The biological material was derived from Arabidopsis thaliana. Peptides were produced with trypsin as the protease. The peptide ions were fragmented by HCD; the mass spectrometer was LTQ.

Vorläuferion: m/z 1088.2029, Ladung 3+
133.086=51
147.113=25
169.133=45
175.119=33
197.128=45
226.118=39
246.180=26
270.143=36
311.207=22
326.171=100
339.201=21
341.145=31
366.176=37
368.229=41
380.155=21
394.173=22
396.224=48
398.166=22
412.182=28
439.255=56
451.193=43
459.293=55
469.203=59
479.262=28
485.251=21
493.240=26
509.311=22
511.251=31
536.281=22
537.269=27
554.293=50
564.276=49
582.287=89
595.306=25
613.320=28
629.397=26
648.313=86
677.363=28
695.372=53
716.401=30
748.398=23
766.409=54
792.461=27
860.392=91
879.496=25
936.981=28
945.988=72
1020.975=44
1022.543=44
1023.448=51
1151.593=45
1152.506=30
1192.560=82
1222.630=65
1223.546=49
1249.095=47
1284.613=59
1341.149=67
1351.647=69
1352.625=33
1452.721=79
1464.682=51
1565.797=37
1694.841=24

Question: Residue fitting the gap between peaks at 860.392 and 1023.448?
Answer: Between the peaks lies a gap of 163.056, matching tyrosine (Y), for which the residue mass is 163.063.

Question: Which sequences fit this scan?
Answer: ADGPAGILAIGTANPENHVLQAEYPDYYFR, 98%

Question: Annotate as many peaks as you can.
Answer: 860.392 = y6 | 582.287 = b7 | 648.313 = y4 | 1192.560 = y20^2 | 1452.721 = y26-H2O^2 | 1341.149 = y23^2 | 1222.630 = b14 | 1284.613 = y22^2 | 469.203 = b6 | 766.409 = b9 | 695.372 = b8 | 1023.448 = y7 | 1464.682 = y11 | 554.293 = a7 | 1223.546 = y9 | 564.276 = b7-H2O | 1249.095 = y21^2 | 1020.975 = y16^2 | 451.193 = b6-H2O | 226.118 = GPA internal | 175.119 = y1 | 341.145 = b4 | 1152.506 = y8 | 677.363 = b8-H2O | 412.182 = b5 | 879.496 = b10 | 748.398 = b9-H2O | 394.173 = b5-H2O | 339.201 = PAGI internal | 485.251 = y3

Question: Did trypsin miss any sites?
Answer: No missed cleavages.

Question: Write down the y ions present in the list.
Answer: y1, y3, y4, y6, y7, y8, y9, y11, y16, y20, y21, y22 and y23.

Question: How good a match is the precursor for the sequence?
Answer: From the calculated m/z, 1088.1983, an error of +4.2 ppm follows.

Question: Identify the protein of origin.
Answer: Chalcone synthase (CHS, P13114), residues 18 to 47; number of other genes with the same peptide: 2.